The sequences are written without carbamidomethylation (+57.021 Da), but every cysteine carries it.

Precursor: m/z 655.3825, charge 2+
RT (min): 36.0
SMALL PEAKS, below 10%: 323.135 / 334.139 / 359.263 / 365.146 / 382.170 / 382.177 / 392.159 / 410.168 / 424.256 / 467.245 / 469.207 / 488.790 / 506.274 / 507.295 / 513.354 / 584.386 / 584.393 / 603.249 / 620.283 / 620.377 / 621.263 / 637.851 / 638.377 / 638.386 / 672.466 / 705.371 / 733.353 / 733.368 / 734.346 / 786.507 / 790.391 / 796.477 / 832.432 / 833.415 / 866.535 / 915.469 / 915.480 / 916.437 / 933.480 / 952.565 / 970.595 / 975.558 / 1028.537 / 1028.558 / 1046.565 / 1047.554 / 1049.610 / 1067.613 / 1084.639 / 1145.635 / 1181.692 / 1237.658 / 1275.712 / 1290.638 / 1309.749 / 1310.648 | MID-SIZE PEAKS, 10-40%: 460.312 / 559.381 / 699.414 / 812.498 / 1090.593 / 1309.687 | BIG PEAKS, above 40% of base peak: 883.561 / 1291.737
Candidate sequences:
- QPNSPNIVTIVK - very strong
Formula: C58H100N16O18 | Theoretical neutral mass: 1308.7402 Da | Share of listed intensity explained: 40% | Protein: Lipoprotein (D1632_01050, A0A3M7LEY9) | Residues: 155-166 | Taxon: Chryseobacterium nematophagum | Observed mass: 1308.750 Da
Fragment assignments: 359.26: y3 | 460.31: y4 | 559.38: y5 | 672.47: y6 | 786.51: y7 | 883.56: y8 | 970.60: y9 | 1084.64: y10 | 1181.69: y11 | 866.54: y8-NH3 | 1067.61: y10-NH3 | 323.14: b3-NH3 | 410.17: b4-NH3 | 620.28: b6-H2O | 621.26: b6-NH3 | 733.37: b7-H2O | 734.35: b7-NH3 | 832.43: b8-H2O | 833.42: b8-NH3 | 933.48: b9-H2O | 1046.57: b10-H2O | 1047.55: b10-NH3 | 1145.64: b11-H2O | 1309.75: p | 424.26: internal PNIV | 638.39: internal PNIVTI
Apparently also in the isolation window: AFDYLDAPIKR, 2+, precursor 654.85. Ions: 334.14: b3 | 513.35: y4 | 584.39: y5 | 699.41: y6 | 812.50: y7 | 975.56: y8 | 1090.59: y9 | 1237.66: y10

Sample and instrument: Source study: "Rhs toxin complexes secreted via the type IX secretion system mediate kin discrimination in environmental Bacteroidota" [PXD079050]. The sample material stems from Chryseobacterium nematophagum. Proteins were proteolysed with trypsin. Data were collected on timsTOF HT.